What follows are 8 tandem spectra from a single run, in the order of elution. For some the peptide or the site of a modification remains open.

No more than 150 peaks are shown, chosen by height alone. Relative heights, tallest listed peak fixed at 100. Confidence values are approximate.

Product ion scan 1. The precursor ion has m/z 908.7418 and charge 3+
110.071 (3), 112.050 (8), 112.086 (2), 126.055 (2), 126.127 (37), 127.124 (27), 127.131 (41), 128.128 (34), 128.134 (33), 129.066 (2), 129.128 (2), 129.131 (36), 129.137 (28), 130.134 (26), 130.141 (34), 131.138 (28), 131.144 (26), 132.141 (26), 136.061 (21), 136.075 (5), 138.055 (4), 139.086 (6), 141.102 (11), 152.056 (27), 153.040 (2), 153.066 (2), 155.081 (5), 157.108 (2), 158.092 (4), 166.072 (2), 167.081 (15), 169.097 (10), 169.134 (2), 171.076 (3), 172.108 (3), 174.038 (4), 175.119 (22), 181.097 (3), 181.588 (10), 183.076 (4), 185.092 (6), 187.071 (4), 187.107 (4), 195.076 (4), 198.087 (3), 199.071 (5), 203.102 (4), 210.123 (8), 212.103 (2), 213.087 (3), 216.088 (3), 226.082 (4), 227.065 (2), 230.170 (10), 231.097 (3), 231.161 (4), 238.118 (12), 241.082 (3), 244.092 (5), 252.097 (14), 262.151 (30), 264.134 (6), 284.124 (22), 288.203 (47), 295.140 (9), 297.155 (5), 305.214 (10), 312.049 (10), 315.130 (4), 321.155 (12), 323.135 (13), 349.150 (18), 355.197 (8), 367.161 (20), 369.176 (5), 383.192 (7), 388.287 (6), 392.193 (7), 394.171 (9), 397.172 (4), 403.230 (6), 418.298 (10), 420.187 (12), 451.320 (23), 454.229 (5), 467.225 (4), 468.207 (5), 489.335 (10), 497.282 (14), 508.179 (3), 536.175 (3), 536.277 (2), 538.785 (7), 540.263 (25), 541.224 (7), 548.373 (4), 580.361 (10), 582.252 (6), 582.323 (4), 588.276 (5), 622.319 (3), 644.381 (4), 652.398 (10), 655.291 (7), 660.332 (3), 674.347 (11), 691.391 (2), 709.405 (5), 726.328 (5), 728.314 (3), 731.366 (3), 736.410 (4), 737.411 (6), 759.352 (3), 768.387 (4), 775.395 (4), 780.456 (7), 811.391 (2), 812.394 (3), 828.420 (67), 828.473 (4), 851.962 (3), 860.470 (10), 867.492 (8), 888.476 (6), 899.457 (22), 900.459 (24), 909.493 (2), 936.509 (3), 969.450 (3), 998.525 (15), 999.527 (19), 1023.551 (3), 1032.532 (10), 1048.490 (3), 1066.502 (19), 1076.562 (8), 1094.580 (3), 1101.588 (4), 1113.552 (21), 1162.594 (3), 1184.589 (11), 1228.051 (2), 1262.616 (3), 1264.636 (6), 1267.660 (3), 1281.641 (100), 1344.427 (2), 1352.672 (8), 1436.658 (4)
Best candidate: [TMTpro]-RNSEGSEAS[Phospho]C[Carbamidomethyl]TEGSLTPSLDSR
Match probability: 0.45
Not ruled out: [TMTpro]-RNSEGS[Phospho]EASC[Carbamidomethyl]TEGSLTPSLDSR (0.30); [TMTpro]-RNS[Phospho]EGSEASC[Carbamidomethyl]TEGSLTPSLDSR (0.10); [TMTpro]-RNSEGSEASC[Carbamidomethyl]T[Phospho]EGSLTPSLDSR (0.05)
Localization is not certain.
Explained peaks, assuming the first:
ion	m/z
reporter	127.131
reporter	126.127
reporter	129.131
reporter	130.141
reporter	128.128
reporter	128.134
y(2)	262.151
reporter	129.137
reporter	131.138
reporter	127.124
reporter	130.134
reporter	132.141
reporter	131.144
y(1)	175.119
y(6)	674.347
cleaved tag	305.214
y(10)	1032.532
y(8)	888.476
y(7)	775.395
b(3)-H2O	644.381
y(1)-NH3	158.092
b(1)++	231.161
y(12)	1262.616
y(1)-H2O	157.108
reporter	129.128
imm R-NH3	112.086

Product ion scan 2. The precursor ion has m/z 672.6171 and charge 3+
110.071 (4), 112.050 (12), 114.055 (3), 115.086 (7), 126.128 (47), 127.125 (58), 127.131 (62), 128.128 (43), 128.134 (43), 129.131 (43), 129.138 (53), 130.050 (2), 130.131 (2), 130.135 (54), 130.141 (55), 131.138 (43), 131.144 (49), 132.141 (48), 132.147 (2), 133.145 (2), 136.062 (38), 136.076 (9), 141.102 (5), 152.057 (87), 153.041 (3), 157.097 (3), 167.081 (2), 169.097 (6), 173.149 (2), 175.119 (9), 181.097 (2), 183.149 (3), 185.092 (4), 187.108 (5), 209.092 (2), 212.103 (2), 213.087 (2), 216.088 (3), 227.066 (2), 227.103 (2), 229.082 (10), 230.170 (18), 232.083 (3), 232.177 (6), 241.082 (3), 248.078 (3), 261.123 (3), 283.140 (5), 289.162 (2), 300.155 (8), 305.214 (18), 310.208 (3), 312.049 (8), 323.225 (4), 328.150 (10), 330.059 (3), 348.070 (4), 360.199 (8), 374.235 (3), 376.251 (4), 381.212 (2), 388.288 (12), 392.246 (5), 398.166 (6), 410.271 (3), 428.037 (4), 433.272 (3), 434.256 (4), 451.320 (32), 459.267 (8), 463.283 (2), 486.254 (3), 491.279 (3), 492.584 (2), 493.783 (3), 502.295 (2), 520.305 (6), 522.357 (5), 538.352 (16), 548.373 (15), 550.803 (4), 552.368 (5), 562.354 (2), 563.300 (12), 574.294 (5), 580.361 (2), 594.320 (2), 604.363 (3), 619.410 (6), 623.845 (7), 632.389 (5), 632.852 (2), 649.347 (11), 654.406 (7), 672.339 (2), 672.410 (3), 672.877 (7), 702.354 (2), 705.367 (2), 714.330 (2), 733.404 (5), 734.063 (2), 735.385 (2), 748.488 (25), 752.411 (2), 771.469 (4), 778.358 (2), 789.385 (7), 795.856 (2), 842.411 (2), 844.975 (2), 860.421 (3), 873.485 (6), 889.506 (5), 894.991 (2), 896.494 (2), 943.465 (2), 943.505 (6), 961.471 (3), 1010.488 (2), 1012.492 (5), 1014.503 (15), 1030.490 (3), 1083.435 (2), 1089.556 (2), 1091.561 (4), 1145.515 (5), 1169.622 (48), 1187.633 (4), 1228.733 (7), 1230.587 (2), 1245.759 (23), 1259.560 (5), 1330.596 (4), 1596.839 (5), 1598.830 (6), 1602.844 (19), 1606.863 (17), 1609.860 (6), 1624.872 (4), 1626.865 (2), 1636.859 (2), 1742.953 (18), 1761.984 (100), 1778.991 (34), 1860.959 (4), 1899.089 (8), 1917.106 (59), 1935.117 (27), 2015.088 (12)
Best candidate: [Acetyl]-ADVYPANDS[Phospho]TASQDVANR
Match probability: 0.70
Not ruled out: [Acetyl]-ADVYPANDST[Phospho]ASQDVANR (0.15)
Localization is not certain.
Explained peaks, assuming the first:
ion	m/z
reporter	127.131
reporter	127.125
reporter	130.141
reporter	130.135
reporter	129.138
reporter	131.144
reporter	132.141
reporter	126.128
reporter	129.131
reporter	131.138
reporter	128.128
reporter	128.134
b(3)	328.150
b(2)	229.082
y(1)	175.119
imm Y	136.076
a(3)	300.155
y(4)	459.267
y(3)	360.199
y(7)	789.385
y(11)-H3PO4	1145.515
y(5)	574.294
y(12)-H3PO4	1259.560
y(13)-H3PO4	1330.596
b(1)	114.055
y(10)-H3PO4	1030.490
y(8)	860.421
y(9)	961.471
reporter	132.147
y(2)	289.162
y(9)-H2O	943.465
reporter	133.145
y(8)-H2O	842.411
y(14)-H3PO4++	714.330
y(6)	702.354
y(15)-H3PO4++	795.856
reporter	130.131

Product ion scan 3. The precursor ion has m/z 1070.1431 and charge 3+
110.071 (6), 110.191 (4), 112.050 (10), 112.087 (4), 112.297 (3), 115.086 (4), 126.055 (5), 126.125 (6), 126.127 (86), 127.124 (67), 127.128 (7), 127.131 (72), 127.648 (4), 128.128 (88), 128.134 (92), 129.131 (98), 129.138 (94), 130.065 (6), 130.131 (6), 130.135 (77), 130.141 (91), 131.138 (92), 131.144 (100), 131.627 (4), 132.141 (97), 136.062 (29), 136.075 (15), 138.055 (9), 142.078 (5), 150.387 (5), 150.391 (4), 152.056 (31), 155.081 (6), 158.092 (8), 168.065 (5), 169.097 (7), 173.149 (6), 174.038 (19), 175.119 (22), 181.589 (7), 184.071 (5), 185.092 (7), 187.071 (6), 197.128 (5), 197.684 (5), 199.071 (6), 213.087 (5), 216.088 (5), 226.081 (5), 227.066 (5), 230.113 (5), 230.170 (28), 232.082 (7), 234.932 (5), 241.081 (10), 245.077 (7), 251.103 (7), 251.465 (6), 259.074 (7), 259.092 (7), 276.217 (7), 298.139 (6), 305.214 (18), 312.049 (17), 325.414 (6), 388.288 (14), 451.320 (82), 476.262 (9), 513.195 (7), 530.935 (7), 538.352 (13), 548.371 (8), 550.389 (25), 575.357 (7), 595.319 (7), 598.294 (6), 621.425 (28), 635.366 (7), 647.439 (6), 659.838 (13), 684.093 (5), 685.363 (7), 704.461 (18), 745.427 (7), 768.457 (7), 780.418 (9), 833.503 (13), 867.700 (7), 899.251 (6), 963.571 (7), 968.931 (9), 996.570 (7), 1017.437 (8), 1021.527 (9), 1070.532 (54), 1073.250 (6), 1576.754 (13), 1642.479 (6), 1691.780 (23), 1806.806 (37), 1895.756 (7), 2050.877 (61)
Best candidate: [TMTpro]-NRPGYVS[Phospho]EEEEDDEDYEM[Oxidation]AVK[TMTpro]
Match probability: 0.99
Not ruled out: n/a
Explained peaks:
ion	m/z
reporter	131.144
reporter	129.131
reporter	132.141
reporter	129.138
reporter	128.134
reporter	131.138
reporter	130.141
reporter	128.128
reporter	126.127
y(1)	451.320
reporter	130.135
reporter	127.131
reporter	127.124
y(14)	2050.877
b(13)-H3PO4	1806.806
y(3)	621.425
y(2)	550.389
b(12)-H3PO4	1691.780
cleaved tag	305.214
y(4)-CH4SO	704.461
imm Y	136.075
b(11)-H3PO4	1576.754
y(5)-CH4SO	833.503
b(9)-H3PO4++	659.838
b(14)++	1017.437
b(8)-H3PO4++	595.319
b(2)	575.357
y(4)	768.457
reporter	127.128
y(6)-CH4SO	996.570
reporter	126.125
reporter	130.131
imm R-NH3	112.087

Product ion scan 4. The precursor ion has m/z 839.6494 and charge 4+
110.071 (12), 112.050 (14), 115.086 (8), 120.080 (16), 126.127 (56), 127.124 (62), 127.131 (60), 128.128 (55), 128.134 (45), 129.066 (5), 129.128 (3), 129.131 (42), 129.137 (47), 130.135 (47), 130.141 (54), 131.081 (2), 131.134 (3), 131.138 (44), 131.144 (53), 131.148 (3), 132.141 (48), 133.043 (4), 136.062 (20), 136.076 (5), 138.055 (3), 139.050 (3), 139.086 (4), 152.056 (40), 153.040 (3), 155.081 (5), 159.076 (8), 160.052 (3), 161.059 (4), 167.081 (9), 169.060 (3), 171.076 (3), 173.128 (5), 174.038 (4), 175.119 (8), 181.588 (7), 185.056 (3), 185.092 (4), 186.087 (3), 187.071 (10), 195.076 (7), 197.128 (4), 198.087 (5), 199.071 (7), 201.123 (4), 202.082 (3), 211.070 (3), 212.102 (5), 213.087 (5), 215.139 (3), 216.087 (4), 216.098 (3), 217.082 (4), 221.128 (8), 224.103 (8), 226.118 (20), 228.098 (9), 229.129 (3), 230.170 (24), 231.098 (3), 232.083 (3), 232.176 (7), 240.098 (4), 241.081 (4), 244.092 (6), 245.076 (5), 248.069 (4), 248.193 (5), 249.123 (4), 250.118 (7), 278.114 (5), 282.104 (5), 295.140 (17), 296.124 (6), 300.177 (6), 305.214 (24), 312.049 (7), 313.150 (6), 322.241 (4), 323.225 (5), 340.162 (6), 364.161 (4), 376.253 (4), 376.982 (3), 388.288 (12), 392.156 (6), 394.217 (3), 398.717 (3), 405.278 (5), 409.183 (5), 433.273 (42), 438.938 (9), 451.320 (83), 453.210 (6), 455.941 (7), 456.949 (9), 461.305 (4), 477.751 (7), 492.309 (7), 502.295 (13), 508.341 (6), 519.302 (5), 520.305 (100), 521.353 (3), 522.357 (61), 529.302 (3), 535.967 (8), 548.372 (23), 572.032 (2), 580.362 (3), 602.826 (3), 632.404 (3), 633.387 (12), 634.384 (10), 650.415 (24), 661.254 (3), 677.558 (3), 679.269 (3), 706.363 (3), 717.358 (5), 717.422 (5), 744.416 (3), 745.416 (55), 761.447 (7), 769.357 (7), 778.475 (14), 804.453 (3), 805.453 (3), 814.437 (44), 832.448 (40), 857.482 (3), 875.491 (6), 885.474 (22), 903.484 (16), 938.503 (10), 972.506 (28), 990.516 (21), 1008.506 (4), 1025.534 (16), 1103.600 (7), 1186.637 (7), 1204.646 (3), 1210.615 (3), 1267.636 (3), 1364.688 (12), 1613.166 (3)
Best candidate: [TMTpro]-QSPQSASLTFGEGTES[Phospho]PGGQSC[Carbamidomethyl]QQAK[TMTpro]
Match probability: 0.90
Not ruled out: n/a
Explained peaks:
ion	m/z
b(2)	520.305
y(1)	451.320
reporter	127.124
y(2)	522.357
reporter	127.131
reporter	126.127
b(4)	745.416
reporter	128.128
reporter	130.141
reporter	131.144
reporter	132.141
reporter	130.135
reporter	129.137
reporter	128.134
reporter	131.138
b(5)-H2O	814.437
reporter	129.131
b(1)	433.273
b(5)	832.448
b(7)-H2O	972.506
y(3)	650.415
cleaved tag	305.214
b(6)-H2O	885.474
b(7)	990.516
int. PQ	226.118
int. SPQ-H2O	295.140
imm F	120.080
b(6)	903.484
y(6)	1025.534
y(4)	778.475
b(2)-H2O	502.295
y(10)	1364.688
y(3)-NH3	633.387
y(5)	938.503
int. GE	187.071
int. SP-H2O	167.081
int. SA	159.076
int. TF-CO	221.128
a(2)	492.309
b(9)-H2O	1186.637
y(4)-NH3	761.447
b(8)	1103.600
int. PGGQ	340.162
a(6)	875.491
int. GEG	244.092
int. SPQ	313.150
int. PGG	212.102
a(4)	717.422
a(1)	405.278
int. SL-CO	173.128
y(11)-H3PO4++	717.358
int. PG	155.081
int. TE-H2O	213.087
int. QS-H2O	198.087
int. SP	185.092
int. LT-H2O	197.128
imm C(cam)	133.043
y(6)-NH3	1008.506
int. SC[Carbamidomethyl]	248.069
int. SL	201.123
int. TF	249.123
y(8)	1210.615
int. LT	215.139
int. QS	216.098
int. GQ	186.087
int. GE-H2O	169.060
b(9)	1204.646
a(5) isotope	805.453
a(5)	804.453
int. TE	231.098
y(9)	1267.636
reporter	129.128
reporter	131.134
reporter	131.148
y(3)-H2O	632.404
int. SA-CO	131.081

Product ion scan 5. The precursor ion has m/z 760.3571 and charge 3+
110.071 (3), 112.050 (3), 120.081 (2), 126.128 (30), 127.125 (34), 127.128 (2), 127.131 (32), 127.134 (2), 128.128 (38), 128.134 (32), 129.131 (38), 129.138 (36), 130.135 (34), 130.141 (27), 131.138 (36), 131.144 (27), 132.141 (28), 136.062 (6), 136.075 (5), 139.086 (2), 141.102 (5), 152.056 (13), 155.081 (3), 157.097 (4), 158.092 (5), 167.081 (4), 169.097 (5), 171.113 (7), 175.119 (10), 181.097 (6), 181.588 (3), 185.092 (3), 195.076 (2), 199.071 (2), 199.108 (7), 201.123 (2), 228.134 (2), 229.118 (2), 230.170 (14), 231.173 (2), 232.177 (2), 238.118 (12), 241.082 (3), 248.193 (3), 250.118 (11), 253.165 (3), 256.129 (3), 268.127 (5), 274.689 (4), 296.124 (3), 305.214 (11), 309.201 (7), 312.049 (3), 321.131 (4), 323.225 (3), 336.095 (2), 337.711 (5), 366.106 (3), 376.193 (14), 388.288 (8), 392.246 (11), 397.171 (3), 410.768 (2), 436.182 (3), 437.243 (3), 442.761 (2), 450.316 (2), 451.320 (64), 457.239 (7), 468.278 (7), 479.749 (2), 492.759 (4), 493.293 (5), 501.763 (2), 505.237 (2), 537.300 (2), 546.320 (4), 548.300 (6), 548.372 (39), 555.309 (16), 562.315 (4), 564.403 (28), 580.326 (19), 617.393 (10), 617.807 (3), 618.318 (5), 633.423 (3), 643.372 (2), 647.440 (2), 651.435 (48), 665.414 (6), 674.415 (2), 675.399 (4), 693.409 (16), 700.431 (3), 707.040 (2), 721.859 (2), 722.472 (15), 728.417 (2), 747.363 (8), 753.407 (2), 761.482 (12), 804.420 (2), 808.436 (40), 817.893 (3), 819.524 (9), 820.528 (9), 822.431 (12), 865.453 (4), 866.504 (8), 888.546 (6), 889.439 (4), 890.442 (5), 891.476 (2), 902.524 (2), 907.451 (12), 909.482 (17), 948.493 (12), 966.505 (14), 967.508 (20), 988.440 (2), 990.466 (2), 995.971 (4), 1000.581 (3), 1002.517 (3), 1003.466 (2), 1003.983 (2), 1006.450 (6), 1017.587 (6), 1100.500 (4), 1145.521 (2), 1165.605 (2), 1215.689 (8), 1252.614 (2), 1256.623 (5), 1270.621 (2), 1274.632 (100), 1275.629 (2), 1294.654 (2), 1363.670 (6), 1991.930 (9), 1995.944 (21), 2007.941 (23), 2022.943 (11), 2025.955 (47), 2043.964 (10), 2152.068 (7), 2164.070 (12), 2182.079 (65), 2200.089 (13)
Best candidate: [TMTpro]-SSS[Phospho]LMDIREEELEGGSR
Match probability: 0.55
Not ruled out: [TMTpro]-SS[Phospho]SLMDIREEELEGGSR (0.45)
Localization is not certain.
Explained peaks, assuming the first:
ion	m/z
reporter	128.128
reporter	129.131
reporter	131.138
reporter	129.138
reporter	130.135
reporter	127.125
reporter	127.131
reporter	128.134
reporter	126.128
reporter	132.141
reporter	131.144
reporter	130.141
y(4)	376.193
b(6)-H3PO4	907.451
cleaved tag	305.214
b(1)	392.246
y(1)	175.119
y(7)	747.363
b(3)-H3PO4	548.300
y(6)	618.318
y(1)-NH3	158.092
b(7)-H2O	1100.500
y(5)	505.237
b(16)-H3PO4++	1003.983
reporter	127.134
reporter	127.128

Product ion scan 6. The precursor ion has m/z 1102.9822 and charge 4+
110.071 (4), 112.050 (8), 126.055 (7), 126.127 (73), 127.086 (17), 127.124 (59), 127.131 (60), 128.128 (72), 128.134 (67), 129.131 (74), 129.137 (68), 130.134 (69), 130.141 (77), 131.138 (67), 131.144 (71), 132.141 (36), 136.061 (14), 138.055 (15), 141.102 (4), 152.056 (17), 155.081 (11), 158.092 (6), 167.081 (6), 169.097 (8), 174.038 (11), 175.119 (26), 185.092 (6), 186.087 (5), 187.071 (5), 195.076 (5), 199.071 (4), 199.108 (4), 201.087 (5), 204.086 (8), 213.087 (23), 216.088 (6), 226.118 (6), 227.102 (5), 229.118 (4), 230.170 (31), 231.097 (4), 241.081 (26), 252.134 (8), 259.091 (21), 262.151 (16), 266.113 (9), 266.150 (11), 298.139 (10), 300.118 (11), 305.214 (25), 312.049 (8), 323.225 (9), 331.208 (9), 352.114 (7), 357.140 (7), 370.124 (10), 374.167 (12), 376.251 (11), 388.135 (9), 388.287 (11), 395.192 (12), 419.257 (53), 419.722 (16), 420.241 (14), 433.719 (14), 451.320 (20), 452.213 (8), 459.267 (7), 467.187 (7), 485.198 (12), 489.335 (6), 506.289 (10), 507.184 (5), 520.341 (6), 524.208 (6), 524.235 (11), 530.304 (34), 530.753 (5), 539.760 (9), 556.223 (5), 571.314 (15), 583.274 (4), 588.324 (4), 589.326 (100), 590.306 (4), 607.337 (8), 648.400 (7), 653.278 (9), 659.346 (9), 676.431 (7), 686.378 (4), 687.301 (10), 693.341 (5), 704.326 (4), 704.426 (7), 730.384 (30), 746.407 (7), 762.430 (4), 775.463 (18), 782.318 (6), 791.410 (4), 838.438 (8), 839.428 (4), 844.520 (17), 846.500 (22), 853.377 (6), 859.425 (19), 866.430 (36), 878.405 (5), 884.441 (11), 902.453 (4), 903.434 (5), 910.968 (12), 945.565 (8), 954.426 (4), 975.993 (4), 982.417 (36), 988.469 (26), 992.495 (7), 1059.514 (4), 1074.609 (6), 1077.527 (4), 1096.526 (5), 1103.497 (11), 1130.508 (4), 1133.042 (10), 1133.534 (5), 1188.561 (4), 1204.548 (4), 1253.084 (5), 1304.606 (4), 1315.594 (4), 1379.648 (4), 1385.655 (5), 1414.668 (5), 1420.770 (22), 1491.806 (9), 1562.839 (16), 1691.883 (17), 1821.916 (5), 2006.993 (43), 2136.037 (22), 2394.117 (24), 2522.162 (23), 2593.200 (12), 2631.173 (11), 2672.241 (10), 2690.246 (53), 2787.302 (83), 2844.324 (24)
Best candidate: [TMTpro]-NST[Phospho]PS[Phospho]EPDSGQGPPAEEEEGEEEAAK[TMTpro]EEAEAQGVR
Match probability: 0.95
Not ruled out: n/a
Explained peaks:
ion	m/z
b(3)-H3PO4	589.326
reporter	130.141
reporter	129.131
reporter	126.127
reporter	128.128
reporter	131.144
reporter	130.134
reporter	129.137
reporter	128.134
reporter	131.138
reporter	127.131
reporter	127.124
b(1)	419.257
y(16)	2006.993
reporter	132.141
b(6)-H3PO4	982.417
y(5)	530.304
y(7)	730.384
y(9)	988.469
y(1)	175.119
cleaved tag	305.214
y(19)	2394.117
y(17)	2136.037
y(10)	1420.770
y(8)	859.425
y(13)	1691.883
y(12)	1562.839
int. PDSGQ	485.198
int. PPAE	395.192
y(14)++	910.968
int. PPAEE	524.235
int. PPA	266.150
int. PDS	300.118
y(18)++	1133.042
b(2)	506.289
int. EEE-H2O	370.124
int. PAE	298.139
b(3)	687.301
y(11)	1491.806
int. EEE	388.135
y(3)	331.208
y(6)	659.346
int. PPAEEE	653.278
int. GPP	252.134
y(4)	459.267
y(11)++	746.407
int. PDSG	357.140
int. EAAK[TMTpro]	704.426
y(1)-NH3	158.092
b(5)-H3PO4	853.377
y(20)-H2O++	1253.084
int. PAEEE	556.223
y(23)-H2O++	1385.655
int. AK[TMTpro]EE	762.430
y(17)-H2O++	1059.514
y(14)-NH3++	902.453
y(19)-H2O++	1188.561
b(4)-H3PO4	686.378

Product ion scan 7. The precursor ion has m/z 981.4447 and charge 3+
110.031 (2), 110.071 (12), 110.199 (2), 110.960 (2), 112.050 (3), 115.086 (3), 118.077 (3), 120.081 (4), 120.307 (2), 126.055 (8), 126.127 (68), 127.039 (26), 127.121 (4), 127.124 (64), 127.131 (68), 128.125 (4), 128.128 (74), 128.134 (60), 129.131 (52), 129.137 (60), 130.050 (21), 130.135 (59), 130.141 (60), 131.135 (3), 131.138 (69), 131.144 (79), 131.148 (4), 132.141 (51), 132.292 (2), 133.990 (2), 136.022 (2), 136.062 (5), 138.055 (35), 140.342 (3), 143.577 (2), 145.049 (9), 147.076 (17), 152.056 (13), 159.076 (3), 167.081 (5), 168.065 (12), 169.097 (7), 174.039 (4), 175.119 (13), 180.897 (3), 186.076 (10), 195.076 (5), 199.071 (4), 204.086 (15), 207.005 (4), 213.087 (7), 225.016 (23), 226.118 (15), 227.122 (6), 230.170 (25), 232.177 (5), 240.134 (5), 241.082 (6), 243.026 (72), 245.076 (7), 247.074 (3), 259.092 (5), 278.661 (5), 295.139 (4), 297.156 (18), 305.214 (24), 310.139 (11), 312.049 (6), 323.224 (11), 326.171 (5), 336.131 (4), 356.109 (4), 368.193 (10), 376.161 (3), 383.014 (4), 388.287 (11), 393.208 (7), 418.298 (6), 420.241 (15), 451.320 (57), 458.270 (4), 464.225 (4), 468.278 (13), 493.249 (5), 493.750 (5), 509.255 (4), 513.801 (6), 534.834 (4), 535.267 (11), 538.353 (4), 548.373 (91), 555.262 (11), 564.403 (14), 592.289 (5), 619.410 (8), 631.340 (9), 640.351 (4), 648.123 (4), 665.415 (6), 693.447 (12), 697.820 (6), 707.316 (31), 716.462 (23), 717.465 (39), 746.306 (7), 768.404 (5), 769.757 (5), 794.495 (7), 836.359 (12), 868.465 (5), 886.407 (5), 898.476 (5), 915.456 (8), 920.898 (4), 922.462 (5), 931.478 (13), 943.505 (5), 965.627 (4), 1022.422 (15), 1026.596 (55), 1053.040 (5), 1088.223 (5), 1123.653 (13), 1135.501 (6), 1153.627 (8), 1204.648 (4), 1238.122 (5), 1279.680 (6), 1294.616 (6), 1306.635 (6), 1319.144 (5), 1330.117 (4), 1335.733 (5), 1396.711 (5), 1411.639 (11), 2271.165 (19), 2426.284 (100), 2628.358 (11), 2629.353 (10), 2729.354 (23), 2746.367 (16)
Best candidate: [TMTpro]-DTYSDRSGSS[Phospho]S[Phospho]PDSEITELK[TMTpro]
Match probability: 0.20
Not ruled out: [TMTpro]-DTYSDRS[Phospho]GSSS[Phospho]PDSEITELK[TMTpro] (0.15); [TMTpro]-DTYSDRSGS[Phospho]SS[Phospho]PDSEITELK[TMTpro] (0.15); [TMTpro]-DTY[Phospho]SDRSGSSS[Phospho]PDSEITELK[TMTpro] (0.05); another sequence or form (0.45)
Localization is not certain.
Explained peaks, assuming the first:
ion	m/z
reporter	131.144
reporter	128.128
reporter	131.138
reporter	127.131
reporter	126.127
reporter	127.124
reporter	130.141
reporter	129.137
reporter	128.134
reporter	130.135
y(1)	451.320
reporter	129.131
reporter	132.141
cleaved tag	305.214
b(1)	420.241
y(2)	564.403
y(7)	1123.653
y(3)	693.447
y(4)	794.495
b(5)	886.407
y(9)	1335.733
reporter	131.148
reporter	128.125
reporter	127.121
reporter	131.135

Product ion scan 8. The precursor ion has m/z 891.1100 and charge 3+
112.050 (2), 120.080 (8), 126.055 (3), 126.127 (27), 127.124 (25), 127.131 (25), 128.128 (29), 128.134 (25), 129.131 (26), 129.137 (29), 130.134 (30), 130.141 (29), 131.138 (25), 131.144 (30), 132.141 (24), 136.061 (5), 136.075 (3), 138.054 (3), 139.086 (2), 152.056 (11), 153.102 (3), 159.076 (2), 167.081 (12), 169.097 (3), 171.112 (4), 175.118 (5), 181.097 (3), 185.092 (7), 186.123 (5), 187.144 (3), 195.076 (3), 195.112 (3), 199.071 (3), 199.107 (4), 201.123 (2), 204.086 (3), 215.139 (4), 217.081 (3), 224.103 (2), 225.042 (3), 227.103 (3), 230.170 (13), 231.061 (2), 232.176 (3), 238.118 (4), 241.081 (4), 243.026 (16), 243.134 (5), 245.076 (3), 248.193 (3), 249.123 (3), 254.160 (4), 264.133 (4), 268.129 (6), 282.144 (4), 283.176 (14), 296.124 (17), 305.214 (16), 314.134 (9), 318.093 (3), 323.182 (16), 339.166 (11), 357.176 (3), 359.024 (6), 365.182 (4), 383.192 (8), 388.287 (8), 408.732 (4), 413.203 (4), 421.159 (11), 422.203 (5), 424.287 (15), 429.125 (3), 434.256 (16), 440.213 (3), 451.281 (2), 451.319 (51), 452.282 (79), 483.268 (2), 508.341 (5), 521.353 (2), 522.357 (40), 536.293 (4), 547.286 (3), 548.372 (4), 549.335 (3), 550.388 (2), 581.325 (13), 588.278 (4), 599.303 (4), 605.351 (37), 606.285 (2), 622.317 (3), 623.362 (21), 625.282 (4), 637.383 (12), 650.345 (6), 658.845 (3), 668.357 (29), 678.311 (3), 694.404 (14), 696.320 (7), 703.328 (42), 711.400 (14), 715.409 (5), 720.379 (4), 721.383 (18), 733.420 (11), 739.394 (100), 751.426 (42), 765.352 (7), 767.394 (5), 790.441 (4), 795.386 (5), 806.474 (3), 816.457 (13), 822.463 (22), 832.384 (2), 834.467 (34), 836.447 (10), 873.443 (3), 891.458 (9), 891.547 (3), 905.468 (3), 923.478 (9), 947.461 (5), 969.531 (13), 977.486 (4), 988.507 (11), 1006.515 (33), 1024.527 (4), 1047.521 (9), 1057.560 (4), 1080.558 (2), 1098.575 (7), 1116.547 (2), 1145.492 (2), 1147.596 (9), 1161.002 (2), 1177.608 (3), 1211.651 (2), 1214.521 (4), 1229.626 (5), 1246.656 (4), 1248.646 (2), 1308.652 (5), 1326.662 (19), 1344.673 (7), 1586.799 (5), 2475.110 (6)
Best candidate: [TMTpro]-EFSAPSTPTGT[Phospho]LEFAGGDAK[TMTpro]
Match probability: 0.45
Not ruled out: [TMTpro]-EFSAPSTPT[Phospho]GTLEFAGGDAK[TMTpro] (0.35); [TMTpro]-EFSAPST[Phospho]PTGTLEFAGGDAK[TMTpro] (0.15)
Localization is not certain.
Explained peaks, assuming the first:
ion	m/z
b(4)	739.394
y(1)	451.319
y(5)	751.426
y(2)	522.357
b(7)-H2O	1006.515
reporter	131.144
reporter	130.134
b(3)	668.357
reporter	128.128
reporter	129.137
reporter	130.141
reporter	126.127
reporter	129.131
reporter	128.134
reporter	131.138
reporter	127.124
reporter	127.131
reporter	132.141
y(6)	822.463
b(4)-H2O	721.383
b(1)	434.256
cleaved tag	305.214
a(4)	711.400
y(4)	694.404
b(2)	581.325
y(7)	969.531
y(3)	637.383
y(5)-H2O	733.420
b(5)	836.447
b(6)	923.478
int. PSTP	383.192
imm F	120.080
y(8)	1098.575
b(3)-H2O	650.345
b(7)	1024.527
int. APST	357.176
b(6)-H2O	905.468
y(8)-H2O	1080.558
y(9)	1211.651

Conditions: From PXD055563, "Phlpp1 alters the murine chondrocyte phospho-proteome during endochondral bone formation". Organism of origin: Mus musculus. Experimental condition: material: chondrocytes; extract: phosphopeptide enriched (Fe-NTA); fraction: 06. Digestion was done with trypsin. MS instrument: Orbitrap Fusion Lumos.